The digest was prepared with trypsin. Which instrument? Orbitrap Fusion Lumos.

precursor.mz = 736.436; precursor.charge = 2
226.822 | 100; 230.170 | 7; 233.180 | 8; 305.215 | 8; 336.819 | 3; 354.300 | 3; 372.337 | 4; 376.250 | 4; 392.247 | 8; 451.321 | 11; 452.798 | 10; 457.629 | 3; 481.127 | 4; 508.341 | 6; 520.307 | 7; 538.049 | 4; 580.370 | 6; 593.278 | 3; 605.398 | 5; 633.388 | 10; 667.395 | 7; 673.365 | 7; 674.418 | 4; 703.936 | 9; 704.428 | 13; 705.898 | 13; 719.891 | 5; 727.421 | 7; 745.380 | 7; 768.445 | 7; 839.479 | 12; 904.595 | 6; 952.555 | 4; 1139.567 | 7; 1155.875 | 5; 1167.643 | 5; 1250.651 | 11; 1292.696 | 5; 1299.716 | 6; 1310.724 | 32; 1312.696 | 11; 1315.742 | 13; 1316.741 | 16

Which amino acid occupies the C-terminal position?
That is lysine (K).

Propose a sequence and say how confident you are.
[+304.2071]-SQIATSQ[+0.9840]K[+304.2071] 0.99

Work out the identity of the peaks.
intact tag 305.22
b1 392.25
y1 451.32
b2 520.31
y2 580.37
a3 605.40
b3 633.39
y3 667.40
b4 704.43
y4 768.45
y5 839.48

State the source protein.
Sec translocon accessory complex subunit YajC (yajC, Q6MKZ1), residues 102 to 109.

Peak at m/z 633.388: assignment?
The signal at m/z 633.388 is annotated b3: the first 3 residues (SQI), charge 1+.